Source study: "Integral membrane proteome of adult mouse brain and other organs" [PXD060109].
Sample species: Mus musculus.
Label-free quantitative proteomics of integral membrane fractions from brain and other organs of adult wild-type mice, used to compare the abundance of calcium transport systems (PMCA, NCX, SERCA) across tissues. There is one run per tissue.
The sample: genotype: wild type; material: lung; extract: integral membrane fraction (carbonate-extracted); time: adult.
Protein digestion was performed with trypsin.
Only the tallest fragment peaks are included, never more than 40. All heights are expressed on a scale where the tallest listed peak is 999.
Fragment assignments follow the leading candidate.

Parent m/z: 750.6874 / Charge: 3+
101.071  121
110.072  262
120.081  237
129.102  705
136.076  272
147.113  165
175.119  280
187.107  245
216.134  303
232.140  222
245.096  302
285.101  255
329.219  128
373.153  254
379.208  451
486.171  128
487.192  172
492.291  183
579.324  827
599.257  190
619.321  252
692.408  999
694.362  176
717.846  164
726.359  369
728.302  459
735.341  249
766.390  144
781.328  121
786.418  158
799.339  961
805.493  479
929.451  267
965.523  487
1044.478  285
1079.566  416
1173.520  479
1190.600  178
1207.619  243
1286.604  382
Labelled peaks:
175.119  y1 +R
232.140  y2 +G
379.208  y3 +F
492.291  y4 +I
579.324  y5 +S
692.408  y6 +I
805.493  y7 +I
965.523  y8 +C(cam)
1079.566  y9 +N
1207.619  y10 +Q
726.359  y12(2+) +PM(ox)
285.101  b2 +M(ox)H
486.171  b4 +NS
599.257  b5 +L
728.302  b6 +E
799.339  b7 +A
1190.600  y10-NH3
694.362  y12-CH4SO(2+)
717.846  y12-NH3(2+)
735.341  b7-CH4SO
781.328  b7-H2O
245.096  internal-PM(ox)
373.153  internal-PM(ox)Q
101.071  immonium Q
110.072  immonium H
120.081  immonium F
Candidate: M(ox)HNSLEAPM(ox)QNC(cam)IISIFGR - 0.99
Modified residues: oxidation on M1, oxidation on M9 and carbamidomethylation on C12
Monoisotopic mass: 2249.0391 Da
Backbone bonds with an ion: 15 of 18
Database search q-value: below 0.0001
Protein match: Protein 4.2 (Epb42, P49222)
Observed mass: 2249.040 Da
Residues the ladder does not order: M1-H2, N3-S4, P8-M9
Likely co-fragmented peptide: SKIEDYFPEFAR, 2+, precursor 751.37. Ions: b2 216.134, b3 329.219, y5 619.321, y6 766.390, y7 929.451, y8 1044.478, y9 1173.520, y10 1286.604